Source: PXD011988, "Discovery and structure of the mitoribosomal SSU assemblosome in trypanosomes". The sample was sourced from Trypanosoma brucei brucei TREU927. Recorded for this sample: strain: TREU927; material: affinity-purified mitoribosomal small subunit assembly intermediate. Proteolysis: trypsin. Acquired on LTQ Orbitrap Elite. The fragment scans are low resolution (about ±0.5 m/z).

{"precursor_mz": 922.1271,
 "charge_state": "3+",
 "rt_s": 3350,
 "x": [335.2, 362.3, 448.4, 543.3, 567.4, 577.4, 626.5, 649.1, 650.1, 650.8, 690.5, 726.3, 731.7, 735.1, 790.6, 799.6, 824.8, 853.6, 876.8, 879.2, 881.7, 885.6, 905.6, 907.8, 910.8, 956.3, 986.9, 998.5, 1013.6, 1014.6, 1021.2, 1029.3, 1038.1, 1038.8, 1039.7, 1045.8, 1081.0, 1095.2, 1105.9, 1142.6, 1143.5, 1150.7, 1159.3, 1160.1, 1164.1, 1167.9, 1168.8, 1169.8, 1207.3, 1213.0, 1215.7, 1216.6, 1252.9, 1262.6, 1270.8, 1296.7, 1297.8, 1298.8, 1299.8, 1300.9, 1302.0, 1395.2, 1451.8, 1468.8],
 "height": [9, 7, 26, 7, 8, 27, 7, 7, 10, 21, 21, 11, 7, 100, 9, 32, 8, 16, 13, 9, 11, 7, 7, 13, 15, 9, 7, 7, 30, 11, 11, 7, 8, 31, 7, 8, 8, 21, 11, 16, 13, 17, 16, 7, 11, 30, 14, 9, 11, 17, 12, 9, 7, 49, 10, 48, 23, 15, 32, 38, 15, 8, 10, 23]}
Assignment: LQVVDRLTLEEPTQEC(+57.02)YLELC(+57.02)R
Confidence: very strong
Chemical formula: C118H194N32O40S2
Monoisotopic mass: 2763.3572 Da
Mass error: +0.8 ppm
Matched intensity: 56%
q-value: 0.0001
Protein: Large ribosomal subunit protein uL4m (Tb11.02.3810, Q385G8)
Position in protein: 128-149
Annotation:
mz,ion
335.2,y_2
448.4,y_3
577.4,y_4
649.1,b_11^2+
690.5,y_5
735.1,y_11^2+
790.6,y_12-H2O^2+
799.6,y_12^2+
853.6,y_6
876.8,b_15^2+
1013.6,y_7
1014.6,y_7 isotope
1029.3,b_17-H2O^2+
1038.1,b_17^2+
1038.8,b_9
1039.7,b_9 isotope
1105.9,y_17^2+
1142.6,y_8
1143.5,y_8 isotope
1159.3,b_19^2+
1167.9,b_10
1168.8,b_10 isotope
1213.0,y_19^2+
1215.7,b_20^2+
1270.8,y_9
1296.7,b_11
1297.8,b_11 isotope
1468.8,y_11